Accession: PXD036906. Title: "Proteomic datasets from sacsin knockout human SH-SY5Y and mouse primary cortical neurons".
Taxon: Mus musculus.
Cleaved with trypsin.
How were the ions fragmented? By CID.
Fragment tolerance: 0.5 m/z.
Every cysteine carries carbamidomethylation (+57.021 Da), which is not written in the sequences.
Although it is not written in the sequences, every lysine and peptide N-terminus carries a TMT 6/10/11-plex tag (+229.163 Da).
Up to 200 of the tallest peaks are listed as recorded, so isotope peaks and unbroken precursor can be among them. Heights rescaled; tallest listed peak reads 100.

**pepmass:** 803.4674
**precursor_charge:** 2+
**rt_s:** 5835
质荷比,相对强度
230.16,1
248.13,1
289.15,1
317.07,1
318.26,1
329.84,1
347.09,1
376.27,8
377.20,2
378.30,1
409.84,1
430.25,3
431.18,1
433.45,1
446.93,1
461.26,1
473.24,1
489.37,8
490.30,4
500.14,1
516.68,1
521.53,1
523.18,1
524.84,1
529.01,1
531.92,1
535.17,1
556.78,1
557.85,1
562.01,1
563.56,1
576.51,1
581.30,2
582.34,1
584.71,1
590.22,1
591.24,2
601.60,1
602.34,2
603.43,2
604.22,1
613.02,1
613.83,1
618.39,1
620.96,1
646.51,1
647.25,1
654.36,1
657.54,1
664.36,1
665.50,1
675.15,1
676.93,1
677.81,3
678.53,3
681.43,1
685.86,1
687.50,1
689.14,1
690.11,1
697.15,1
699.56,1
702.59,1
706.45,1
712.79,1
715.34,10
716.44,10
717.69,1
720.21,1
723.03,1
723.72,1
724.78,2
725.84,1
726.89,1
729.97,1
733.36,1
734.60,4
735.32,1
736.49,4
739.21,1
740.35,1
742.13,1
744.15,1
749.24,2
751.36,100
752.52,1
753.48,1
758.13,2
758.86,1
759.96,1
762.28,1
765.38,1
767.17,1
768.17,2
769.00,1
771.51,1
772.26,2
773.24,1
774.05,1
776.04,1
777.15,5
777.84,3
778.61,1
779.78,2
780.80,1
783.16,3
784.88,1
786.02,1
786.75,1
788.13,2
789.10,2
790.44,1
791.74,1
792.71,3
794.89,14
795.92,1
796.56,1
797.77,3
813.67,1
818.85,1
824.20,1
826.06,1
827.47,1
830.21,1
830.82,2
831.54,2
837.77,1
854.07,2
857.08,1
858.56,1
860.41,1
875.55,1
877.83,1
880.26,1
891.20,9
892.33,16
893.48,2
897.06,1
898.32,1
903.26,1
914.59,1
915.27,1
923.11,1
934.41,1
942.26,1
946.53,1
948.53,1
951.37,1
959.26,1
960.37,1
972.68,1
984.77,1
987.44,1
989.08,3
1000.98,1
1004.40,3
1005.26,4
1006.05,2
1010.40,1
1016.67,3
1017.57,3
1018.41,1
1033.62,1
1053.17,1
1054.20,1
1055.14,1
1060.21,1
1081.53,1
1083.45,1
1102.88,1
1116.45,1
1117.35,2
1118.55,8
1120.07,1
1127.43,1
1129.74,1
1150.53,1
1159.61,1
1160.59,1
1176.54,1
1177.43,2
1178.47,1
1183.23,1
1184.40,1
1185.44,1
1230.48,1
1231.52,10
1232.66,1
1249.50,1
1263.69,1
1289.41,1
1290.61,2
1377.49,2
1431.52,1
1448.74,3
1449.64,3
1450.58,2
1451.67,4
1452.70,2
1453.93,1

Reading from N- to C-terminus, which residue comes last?
Lysine [K].

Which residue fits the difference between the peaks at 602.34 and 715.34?
A difference of 113.00 is observed; it matches leucine or isoleucine (L/I), residue mass 113.08.

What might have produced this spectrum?
SLCGEDLIIK 99%

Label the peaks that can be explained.
376.27 y1 | 377.20 y1 isotope | 430.25 b2 | 431.18 b2 isotope | 489.37 y2 | 490.30 y2 isotope | 602.34 y3 | 715.34 y4 | 891.20 b6 | 1004.40 b7 | 1016.67 y7 | 1117.35 b8

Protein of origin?
TAR DNA-binding protein 43 (Tardbp, Q921F2), residues 242 to 251.